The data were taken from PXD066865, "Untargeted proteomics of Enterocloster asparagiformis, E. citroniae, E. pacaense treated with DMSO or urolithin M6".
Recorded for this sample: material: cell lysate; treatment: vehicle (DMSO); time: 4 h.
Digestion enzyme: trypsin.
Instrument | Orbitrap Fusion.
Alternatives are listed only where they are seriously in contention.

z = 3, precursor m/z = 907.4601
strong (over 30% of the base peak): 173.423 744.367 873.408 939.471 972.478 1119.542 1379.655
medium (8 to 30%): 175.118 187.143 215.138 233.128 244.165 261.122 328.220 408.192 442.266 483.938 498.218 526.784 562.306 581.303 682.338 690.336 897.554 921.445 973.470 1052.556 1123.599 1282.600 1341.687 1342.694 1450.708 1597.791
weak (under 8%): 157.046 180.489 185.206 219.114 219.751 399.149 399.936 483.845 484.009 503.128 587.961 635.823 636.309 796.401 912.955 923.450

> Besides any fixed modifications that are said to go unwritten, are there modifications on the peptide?
No, none.

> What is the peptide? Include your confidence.
1. TLLNPGDEVIAFAPYFVEYGSYVR (prob. 99%)

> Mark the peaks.
1379.655: y11, 873.408: y7, 744.367: y6, 972.478: y8, 1119.542: y9, 939.471: b9, 690.336: y11²⁺, 581.303: y5, 233.128: internal PY-CO, 215.138: b2, 261.122: internal PY, 1450.708: y12, 1123.599: b11, 1282.600: y10, 408.192: internal PYF, 1052.556: b10, 187.143: a2, 1342.694: b13+i, 1341.687: b13, 498.218: internal PGDEV, 442.266: b4, 1597.791: y13, 175.118: y1, 328.220: b3, 399.149: internal PGDE, 219.114: internal AF

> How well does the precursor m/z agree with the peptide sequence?
The calculated m/z comes out at 907.4584, for an error of +1.9 ppm.

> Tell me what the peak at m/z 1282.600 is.
The annotation at m/z 1282.600 is y10, which stands for the last 10 residues (YFVEYGSYVR), charge 1+.

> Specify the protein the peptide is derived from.
Aminotransferase (WMQ36_28745, A0ABV1DGS2, Enterocloster hominis), residues 116 to 139.

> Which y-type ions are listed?
y1, y5, y6, y7, y8, y9, y10, y11, y12 and y13.